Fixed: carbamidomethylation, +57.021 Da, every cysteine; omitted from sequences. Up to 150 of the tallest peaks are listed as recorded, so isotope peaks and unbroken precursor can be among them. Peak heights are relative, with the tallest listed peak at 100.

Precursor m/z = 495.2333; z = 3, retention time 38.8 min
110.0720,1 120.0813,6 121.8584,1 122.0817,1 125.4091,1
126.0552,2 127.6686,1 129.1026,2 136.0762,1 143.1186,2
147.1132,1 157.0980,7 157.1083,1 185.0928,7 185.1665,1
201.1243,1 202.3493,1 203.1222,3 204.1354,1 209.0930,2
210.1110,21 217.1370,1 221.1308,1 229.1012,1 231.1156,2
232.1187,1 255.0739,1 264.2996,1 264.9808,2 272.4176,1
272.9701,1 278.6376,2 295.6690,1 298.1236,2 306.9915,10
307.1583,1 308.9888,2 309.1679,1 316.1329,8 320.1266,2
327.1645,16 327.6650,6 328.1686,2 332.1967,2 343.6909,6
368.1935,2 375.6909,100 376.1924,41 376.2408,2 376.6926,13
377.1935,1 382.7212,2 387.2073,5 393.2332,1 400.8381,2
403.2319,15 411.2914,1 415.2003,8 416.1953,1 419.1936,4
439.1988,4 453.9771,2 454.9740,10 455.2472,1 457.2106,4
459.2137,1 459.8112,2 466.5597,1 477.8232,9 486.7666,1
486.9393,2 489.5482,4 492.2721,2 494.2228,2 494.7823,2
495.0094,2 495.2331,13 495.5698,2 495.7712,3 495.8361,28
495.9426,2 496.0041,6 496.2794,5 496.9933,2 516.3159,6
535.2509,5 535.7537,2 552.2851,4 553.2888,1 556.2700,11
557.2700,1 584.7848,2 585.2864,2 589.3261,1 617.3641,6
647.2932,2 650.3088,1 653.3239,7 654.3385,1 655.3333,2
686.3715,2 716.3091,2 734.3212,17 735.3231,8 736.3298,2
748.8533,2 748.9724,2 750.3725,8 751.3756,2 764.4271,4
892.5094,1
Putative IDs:
1. SPMVGFDPPPHM[Oxidation]R | 99%
Precursor error: +2.2 ppm; Intensity explained: 62%; Protein: Transducin-like enhancer protein 1 (TLE1, Q04724); Location: 416-428; Protein's organism: Homo sapiens; Measured neutral mass: 1482.678 Da; Residues the ladder does not order: S1-P2, G5-D7, H11-R13
Fragment matches: 110.0720 [immonium H] | 120.0813 [immonium F] | 157.0980 [a2] | 157.1083 [y1-H2O] | 185.0928 [b2] | 203.1222 [internal MV-CO] | 229.1012 [internal PM] | 231.1156 [internal MV] | 278.6376 [y4^2] | 298.1236 [b3-H2O] | 316.1329 [b3] | 320.1266 [internal GFD] | 327.1645 [y5^2] | 327.6650 [y5^2 iso1] | 328.1686 [internal PMV] | 343.6909 [y6-CH4SO^2] | 375.6909 [y6^2] | 376.1924 [y6^2 iso1] | 376.6926 [y6^2 iso2] | 377.1935 [y6^2 iso3] | 387.2073 [a4] | 415.2003 [b4] | 419.1936 [internal VGFD] | 457.2106 [internal FDPP] | 459.2137 [y3] | 492.2721 [y4-CH4SO] | 495.2331 [prec^3] | 495.5698 [prec^3 iso1] | 535.2509 [y9^2] | 535.7537 [y9^2 iso1] | 556.2700 [y4] | 557.2700 [y4 iso1] | 584.7848 [y10^2] | 585.2864 [y10^2 iso1] | 589.3261 [y5-CH4SO] | 647.2932 [internal PMVGFD] | 650.3088 [y11^2] | 653.3239 [y5] | 686.3715 [y6-CH4SO] | 716.3091 [b7-H2O] | 734.3212 [b7] | 735.3231 [b7 iso1] | 736.3298 [b7 iso2] | 750.3725 [y6] | 751.3756 [y6 iso1]

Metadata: The biological material was derived from Homo sapiens. The protease used was trypsin. Fragmentation type: HCD.